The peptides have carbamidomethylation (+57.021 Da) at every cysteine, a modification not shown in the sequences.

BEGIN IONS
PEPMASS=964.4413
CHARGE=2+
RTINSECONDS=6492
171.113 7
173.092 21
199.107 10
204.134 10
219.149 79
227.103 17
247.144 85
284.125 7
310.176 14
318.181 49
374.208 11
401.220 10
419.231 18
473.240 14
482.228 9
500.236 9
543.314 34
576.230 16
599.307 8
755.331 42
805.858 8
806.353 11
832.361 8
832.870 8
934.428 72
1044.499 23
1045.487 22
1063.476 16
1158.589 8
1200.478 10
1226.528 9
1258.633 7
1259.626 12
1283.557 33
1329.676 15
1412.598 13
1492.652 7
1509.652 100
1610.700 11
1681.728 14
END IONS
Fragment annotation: y(2) +YK 310.176; y(3) +Y 473.240; y(7) 934.428; y(8) +E 1063.476; y(9) +Y 1226.528; y(10) +G 1283.557; y(11) +E 1412.598; y(12) +P 1509.652; y(12)^2 755.331; y(13) +T 1610.700; y(13)^2 805.858; y(14) +A 1681.728; b(2) +FV 247.144; b(3) +A 318.181; b(4) +T 419.231; y(14)-H2O^2 832.361; b(4)-H2O 401.220; a(2) 219.149; int VA 171.113; int AT 173.092; int TP 199.107; int PE 227.103; int PEG 284.125; int PEGYE 576.230; y(13)^2+i 806.353
Peptide candidates:
1. FVATPEGYEPNSYYYK (high)
Modifications: none
Elemental formula: C92H122N18O28
Bonds covered: 10 of 15
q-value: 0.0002
From protein: Ornithine carbamoyltransferase (argF, O67607)
Protein positions: 177-192
Species: Aquifex aeolicus
Observed mass: 1926.868 Da
Stretches of unproven order: F1-V2, P10-Y13, Y15-K16

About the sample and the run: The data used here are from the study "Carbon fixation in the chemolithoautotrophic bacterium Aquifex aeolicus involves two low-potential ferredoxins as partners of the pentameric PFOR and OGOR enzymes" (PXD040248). Organism: Aquifex aeolicus. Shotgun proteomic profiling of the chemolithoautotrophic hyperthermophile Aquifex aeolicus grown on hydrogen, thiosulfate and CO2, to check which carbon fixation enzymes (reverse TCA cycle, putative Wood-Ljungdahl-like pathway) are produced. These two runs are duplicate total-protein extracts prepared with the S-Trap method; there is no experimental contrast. The sample: strain: VF5; material: cells; medium: SME mineral medium with thiosulfate under H2/CO2; time: late exponential phase; extract: total protein extract (5% SDS), S-Trap digestion. Digested with trypsin. Spectra were recorded on Q Exactive using HCD fragmentation.